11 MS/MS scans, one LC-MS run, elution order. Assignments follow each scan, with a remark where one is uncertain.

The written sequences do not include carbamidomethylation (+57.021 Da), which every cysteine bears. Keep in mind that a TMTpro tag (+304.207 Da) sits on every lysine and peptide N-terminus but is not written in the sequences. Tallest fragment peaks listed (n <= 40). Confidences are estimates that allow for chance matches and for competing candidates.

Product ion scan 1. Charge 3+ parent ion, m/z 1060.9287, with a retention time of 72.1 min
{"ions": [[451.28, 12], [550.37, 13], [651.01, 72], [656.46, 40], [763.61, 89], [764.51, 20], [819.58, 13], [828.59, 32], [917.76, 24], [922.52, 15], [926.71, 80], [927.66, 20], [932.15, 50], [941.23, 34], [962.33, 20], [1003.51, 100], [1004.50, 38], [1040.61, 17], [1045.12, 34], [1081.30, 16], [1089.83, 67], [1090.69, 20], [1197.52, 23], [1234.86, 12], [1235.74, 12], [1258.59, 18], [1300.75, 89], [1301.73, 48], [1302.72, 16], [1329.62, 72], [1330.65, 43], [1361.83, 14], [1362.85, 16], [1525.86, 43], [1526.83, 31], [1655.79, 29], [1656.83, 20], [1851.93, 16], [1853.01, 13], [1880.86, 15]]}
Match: GAAAAATGQPGTAPAGTPGAPPLAGMAIVK
P(correct): 0.90
Could also be: n/a
Mass error: +0.7 ppm | Residues the ladder does not order: G1-Q9, P10-T12, P14-T17, P18-A20, P21-A24, G25-I28
Marked peaks: [(451.28, "y1"), (550.37, "y2"), (651.01, "y10^2+"), (763.61, "y13^2+"), (819.58, "b17-H2O^2+"), (828.59, "b17^2+"), (917.76, "y17-H2O^2+"), (922.52, "y6"), (926.71, "y17^2+"), (932.15, "b20-H2O^2+"), (941.23, "b20^2+"), (962.33, "y18^2+"), (1003.51, "b9"), (1004.50, "b9 isotope"), (1089.83, "y21^2+"), (1258.59, "b12"), (1300.75, "y10"), (1301.73, "y10 isotope"), (1329.62, "b13"), (1330.65, "b13 isotope"), (1525.86, "y13"), (1526.83, "y13 isotope"), (1655.79, "b17"), (1656.83, "b17 isotope"), (1851.93, "y17"), (1853.01, "y17 isotope"), (1880.86, "b20")]

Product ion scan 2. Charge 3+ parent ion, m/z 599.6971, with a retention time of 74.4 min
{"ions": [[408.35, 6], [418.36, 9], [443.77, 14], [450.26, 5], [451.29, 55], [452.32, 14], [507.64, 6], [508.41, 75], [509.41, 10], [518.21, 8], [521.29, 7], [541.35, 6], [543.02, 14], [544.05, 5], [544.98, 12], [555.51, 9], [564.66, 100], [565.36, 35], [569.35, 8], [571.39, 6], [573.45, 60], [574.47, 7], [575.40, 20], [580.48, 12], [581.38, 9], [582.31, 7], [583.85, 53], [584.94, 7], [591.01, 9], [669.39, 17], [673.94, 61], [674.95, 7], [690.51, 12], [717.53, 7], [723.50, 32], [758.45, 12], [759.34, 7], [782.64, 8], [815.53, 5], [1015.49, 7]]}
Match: SLGPVGAELAFK
P(correct): 0.90
Could also be: n/a
Mass error: +0.1 ppm | Residues the ladder does not order: S1-V5, A10-F11
Marked peaks: [(408.35, "b6^2+"), (443.77, "b7^2+"), (451.29, "y1"), (452.32, "y1 isotope"), (508.41, "b8^2+"), (564.66, "b9^2+"), (580.48, "y2-H2O"), (669.39, "y3"), (673.94, "b11^2+"), (758.45, "b5"), (759.34, "b5 isotope"), (782.64, "y4"), (815.53, "b6"), (1015.49, "b8")]

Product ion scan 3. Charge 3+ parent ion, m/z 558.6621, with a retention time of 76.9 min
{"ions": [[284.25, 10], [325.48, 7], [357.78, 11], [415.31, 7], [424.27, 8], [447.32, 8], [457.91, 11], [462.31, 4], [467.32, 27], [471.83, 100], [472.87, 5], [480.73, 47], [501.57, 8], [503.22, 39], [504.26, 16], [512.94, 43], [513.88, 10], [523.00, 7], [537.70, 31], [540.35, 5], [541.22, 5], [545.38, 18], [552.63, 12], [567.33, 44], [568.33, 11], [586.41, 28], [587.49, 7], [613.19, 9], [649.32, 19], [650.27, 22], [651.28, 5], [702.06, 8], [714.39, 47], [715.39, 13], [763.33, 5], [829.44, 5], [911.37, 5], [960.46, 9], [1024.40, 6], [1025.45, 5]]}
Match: ALCPTIFPVVPR
P(correct): 0.90
Could also be: n/a
Mass error: -0.9 ppm | Residues the ladder does not order: L2-C3, P4-I6, P8-V10, P11-R12
Marked peaks: [(284.25, "y5^2+"), (357.78, "y6^2+"), (471.83, "b6-H2O^2+"), (480.73, "b6^2+"), (512.94, "y9^2+"), (545.38, "b7-H2O^2+"), (552.63, "precursor-H2O^3+"), (567.33, "y5"), (568.33, "y5 isotope"), (649.32, "b3"), (650.27, "y11^2+"), (702.06, "b10^2+"), (714.39, "y6"), (715.39, "y6 isotope"), (829.44, "b5-H2O"), (960.46, "b6")]

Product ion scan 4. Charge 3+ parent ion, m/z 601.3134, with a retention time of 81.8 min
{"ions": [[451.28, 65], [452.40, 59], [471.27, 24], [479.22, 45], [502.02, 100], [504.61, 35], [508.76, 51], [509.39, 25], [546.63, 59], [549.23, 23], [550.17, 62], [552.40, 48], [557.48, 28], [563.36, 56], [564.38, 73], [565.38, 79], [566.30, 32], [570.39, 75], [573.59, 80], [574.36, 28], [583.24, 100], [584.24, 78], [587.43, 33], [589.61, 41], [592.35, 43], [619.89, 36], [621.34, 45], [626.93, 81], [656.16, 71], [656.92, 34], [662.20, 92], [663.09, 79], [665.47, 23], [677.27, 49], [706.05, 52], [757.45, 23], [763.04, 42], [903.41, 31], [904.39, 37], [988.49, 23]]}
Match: LYALDQMIASCGR
P(correct): 0.90
Could also be: n/a
Mass error: -0.2 ppm | Residues the ladder does not order: L1-Q6, C11-R13
Marked peaks: [(479.22, "y4"), (504.61, "b6^2+"), (550.17, "y5"), (570.39, "b7^2+"), (626.93, "b8^2+"), (662.20, "b9^2+"), (706.05, "b10^2+")]

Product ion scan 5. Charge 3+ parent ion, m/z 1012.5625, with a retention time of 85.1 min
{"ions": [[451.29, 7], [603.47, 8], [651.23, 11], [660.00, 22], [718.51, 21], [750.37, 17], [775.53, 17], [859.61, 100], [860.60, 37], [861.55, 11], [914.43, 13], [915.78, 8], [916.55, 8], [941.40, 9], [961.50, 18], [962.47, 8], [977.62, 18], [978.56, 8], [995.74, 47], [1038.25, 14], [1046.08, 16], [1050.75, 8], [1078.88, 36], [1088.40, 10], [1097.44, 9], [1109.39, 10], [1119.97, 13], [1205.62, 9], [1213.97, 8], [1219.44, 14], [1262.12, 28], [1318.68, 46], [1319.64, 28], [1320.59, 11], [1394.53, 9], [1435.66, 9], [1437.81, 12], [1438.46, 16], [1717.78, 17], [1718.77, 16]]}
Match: AVASLNTPFIPANPNM(ox)SPLESIK
P(correct): 0.90
Could also be: n/a
Mass error: -0.1 ppm | Residues the ladder does not order: A1-N6, P8-F9, P11-A12, P14-E20, S21-I22
Marked peaks: [(451.29, "y1"), (603.47, "b9^2+"), (651.23, "y3"), (660.00, "b10^2+"), (718.51, "y10^2+ or a5"), (775.53, "y11^2+"), (859.61, "y13^2+"), (915.78, "y14^2+"), (961.50, "b7"), (962.47, "b7 isotope"), (1038.25, "y16^2+"), (1088.40, "y17^2+"), (1205.62, "b9"), (1318.68, "b10"), (1319.64, "b10 isotope"), (1435.66, "y10"), (1717.78, "y13"), (1718.77, "y13 isotope")]

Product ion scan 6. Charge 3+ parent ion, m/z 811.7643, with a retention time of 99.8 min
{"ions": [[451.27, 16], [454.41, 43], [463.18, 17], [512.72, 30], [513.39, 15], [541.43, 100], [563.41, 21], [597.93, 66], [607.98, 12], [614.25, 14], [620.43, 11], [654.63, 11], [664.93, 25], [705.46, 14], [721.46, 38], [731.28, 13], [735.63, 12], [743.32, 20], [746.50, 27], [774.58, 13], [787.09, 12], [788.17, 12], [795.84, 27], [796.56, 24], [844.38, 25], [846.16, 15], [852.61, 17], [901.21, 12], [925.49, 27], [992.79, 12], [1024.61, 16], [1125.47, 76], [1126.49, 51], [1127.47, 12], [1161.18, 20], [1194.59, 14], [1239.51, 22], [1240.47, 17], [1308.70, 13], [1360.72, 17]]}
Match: TFTATVVGLNPWVEYEFR
P(correct): 0.90
Could also be: n/a
Mass error: +0.4 ppm | Residues the ladder does not order: T1-V6, P11-W12, E16-R18
Marked peaks: [(451.27, "y3"), (512.72, "b7^2+"), (541.43, "b8^2+"), (563.41, "y8^2+"), (597.93, "b9^2+"), (614.25, "y4"), (620.43, "y9^2+"), (705.46, "y11^2+"), (743.32, "y5"), (796.56, "b12^2+"), (846.16, "b13^2+ or y14-H2O^2+"), (925.49, "b6"), (1024.61, "b7"), (1125.47, "y8"), (1126.49, "y8 isotope"), (1194.59, "b9"), (1239.51, "y9"), (1240.47, "y9 isotope"), (1308.70, "b10")]

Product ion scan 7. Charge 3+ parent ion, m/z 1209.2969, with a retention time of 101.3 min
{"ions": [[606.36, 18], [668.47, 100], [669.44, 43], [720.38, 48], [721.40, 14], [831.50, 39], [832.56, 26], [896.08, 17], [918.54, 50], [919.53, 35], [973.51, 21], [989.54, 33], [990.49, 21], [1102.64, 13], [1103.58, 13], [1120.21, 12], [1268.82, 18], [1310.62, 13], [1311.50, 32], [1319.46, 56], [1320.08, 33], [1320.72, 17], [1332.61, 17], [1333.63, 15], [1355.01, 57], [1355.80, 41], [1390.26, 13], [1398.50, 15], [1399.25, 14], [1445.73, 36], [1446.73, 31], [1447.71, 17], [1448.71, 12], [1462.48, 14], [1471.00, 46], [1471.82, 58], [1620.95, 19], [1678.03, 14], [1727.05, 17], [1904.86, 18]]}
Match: DSVNPGVM(ox)VLLGCGALSSTCGQLASYPLALVR
P(correct): 0.90
Could also be: n/a
Mass error: +1.4 ppm | Residues the ladder does not order: D1-V3, P5-V7, M8-L10, G12-A15, L16-Q22, P27-R32
Marked peaks: [(606.36, "b3"), (668.47, "y6"), (669.44, "y6 isotope"), (720.38, "b4"), (721.40, "b4 isotope"), (831.50, "y7"), (832.56, "y7 isotope"), (896.08, "b15^2+"), (918.54, "y8"), (919.53, "y8 isotope"), (973.51, "b7"), (989.54, "y9"), (990.49, "y9 isotope"), (1102.64, "y10"), (1310.62, "b23-H2O^2+ or b23-NH3^2+"), (1319.46, "b23^2+"), (1332.61, "b10"), (1333.63, "b10 isotope"), (1355.01, "b24^2+"), (1398.50, "b25^2+"), (1445.73, "b11"), (1446.73, "b11 isotope"), (1471.00, "b26-H2O^2+")]

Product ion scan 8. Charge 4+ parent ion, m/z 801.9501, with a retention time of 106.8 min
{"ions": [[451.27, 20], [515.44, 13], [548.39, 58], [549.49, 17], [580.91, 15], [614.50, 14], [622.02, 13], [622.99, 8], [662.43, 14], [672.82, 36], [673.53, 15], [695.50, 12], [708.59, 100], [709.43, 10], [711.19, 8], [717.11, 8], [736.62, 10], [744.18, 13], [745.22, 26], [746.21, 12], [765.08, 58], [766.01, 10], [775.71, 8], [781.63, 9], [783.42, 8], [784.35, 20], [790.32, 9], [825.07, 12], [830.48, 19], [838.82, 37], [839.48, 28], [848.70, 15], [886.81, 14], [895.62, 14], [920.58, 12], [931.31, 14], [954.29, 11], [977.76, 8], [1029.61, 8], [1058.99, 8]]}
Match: NTGLLLLSEVALGQCNELLEANPK
P(correct): 0.90
Could also be: n/a
Mass error: -0.2 ppm | Residues the ladder does not order: N1-L7, S8-V10, G13-E17, L18-A21
Marked peaks: [(451.27, "y1"), (548.39, "y2"), (549.49, "y2 isotope"), (662.43, "y3"), (672.82, "b10^2+"), (708.59, "b11^2+"), (765.08, "b12^2+"), (775.71, "a5"), (838.82, "y12^2+"), (848.70, "b14-H2O^2+"), (895.62, "y13^2+"), (931.31, "y14^2+"), (1029.61, "b7"), (1058.99, "b17^2+")]

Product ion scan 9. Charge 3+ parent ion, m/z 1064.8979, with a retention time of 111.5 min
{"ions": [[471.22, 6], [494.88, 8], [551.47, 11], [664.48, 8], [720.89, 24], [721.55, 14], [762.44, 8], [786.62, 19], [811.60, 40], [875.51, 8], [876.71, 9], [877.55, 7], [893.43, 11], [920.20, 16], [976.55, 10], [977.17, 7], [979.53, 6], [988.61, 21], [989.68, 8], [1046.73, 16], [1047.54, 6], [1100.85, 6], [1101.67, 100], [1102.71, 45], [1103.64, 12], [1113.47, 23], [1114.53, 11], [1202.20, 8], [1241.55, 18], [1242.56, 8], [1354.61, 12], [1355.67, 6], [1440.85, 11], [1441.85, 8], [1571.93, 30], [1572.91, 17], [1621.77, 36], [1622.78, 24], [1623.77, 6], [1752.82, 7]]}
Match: ETLNLLLPEIMPGLIQGYDNSESSVR
P(correct): 0.90
Could also be: n/a
Mass error: +0.3 ppm | Residues the ladder does not order: E1-N4, P8-I10, P12-L14, G17-Y18, D19-R26
Marked peaks: [(494.88, "b6^2+"), (551.47, "b7^2+"), (720.89, "b10^2+"), (762.44, "b4"), (786.62, "b11^2+"), (811.60, "y15^2+"), (875.51, "b5"), (876.71, "y16^2+"), (893.43, "y8"), (920.20, "b14^2+"), (976.55, "b15^2+"), (988.61, "b6"), (989.68, "b6 isotope"), (1046.73, "y19^2+"), (1101.67, "b7"), (1102.71, "b7 isotope"), (1113.47, "y10"), (1114.53, "y10 isotope"), (1241.55, "y11"), (1242.56, "y11 isotope"), (1354.61, "y12"), (1355.67, "y12 isotope"), (1440.85, "b10"), (1441.85, "b10 isotope"), (1571.93, "b11"), (1572.91, "b11 isotope"), (1621.77, "y15"), (1622.78, "y15 isotope"), (1752.82, "y16")]

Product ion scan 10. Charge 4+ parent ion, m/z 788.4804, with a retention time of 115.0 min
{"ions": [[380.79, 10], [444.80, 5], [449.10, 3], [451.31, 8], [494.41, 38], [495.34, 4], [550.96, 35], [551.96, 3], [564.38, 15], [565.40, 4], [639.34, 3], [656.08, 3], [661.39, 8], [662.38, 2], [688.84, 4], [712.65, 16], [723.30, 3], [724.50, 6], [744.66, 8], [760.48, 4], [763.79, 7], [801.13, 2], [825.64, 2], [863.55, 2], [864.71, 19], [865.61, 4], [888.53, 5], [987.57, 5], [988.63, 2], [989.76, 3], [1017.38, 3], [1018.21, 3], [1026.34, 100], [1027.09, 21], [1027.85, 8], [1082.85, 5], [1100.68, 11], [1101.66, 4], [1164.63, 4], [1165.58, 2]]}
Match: GIEGVQVIPLIPGAGEIIIADNIIK
P(correct): 0.90
Could also be: n/a
Mass error: +0.0 ppm | Residues the ladder does not order: G1-G4, Q6-V7, P9-I11, P12-I23
Marked peaks: [(380.79, "b5^2+"), (451.31, "y1"), (494.41, "b7^2+"), (550.96, "b8^2+"), (564.38, "y2"), (565.40, "y2 isotope"), (661.39, "b4"), (662.38, "b4 isotope"), (712.65, "b11^2+"), (760.48, "b5"), (864.71, "y14^2+"), (987.57, "b7"), (988.63, "b7 isotope"), (1026.34, "y17^2+"), (1082.85, "y18^2+"), (1100.68, "b8"), (1101.66, "b8 isotope")]

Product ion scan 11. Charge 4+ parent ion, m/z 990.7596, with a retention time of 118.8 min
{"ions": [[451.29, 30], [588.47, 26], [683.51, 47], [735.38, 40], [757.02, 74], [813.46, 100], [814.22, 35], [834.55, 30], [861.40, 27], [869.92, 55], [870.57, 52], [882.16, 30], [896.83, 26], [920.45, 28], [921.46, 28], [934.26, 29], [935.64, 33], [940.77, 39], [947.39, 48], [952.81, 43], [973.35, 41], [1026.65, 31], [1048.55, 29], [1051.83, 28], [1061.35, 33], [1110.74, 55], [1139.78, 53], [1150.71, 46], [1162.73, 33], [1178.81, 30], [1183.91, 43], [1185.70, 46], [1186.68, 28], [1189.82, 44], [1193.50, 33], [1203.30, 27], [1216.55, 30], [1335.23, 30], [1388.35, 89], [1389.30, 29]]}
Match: EAVDDIM(ox)VTLNEAASEVGLVGGMVDAIAEAMSK
P(correct): 0.55
Could also be: anything else 0.45
Marked peaks: [(451.29, "y1"), (834.55, "b5"), (940.77, "y6"), (1139.78, "b19^2+")]

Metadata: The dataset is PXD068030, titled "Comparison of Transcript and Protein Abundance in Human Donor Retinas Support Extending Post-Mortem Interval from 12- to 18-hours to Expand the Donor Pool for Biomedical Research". The sample originates from Homo sapiens. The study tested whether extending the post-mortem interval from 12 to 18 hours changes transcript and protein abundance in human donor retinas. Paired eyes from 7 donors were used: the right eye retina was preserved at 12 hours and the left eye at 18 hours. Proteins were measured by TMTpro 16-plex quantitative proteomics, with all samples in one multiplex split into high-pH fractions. Proteolysis was carried out with trypsin. Fragment spectra were generated by CID and measured on Orbitrap Eclipse. Fragment masses are of low resolution, good to about 0.5 m/z.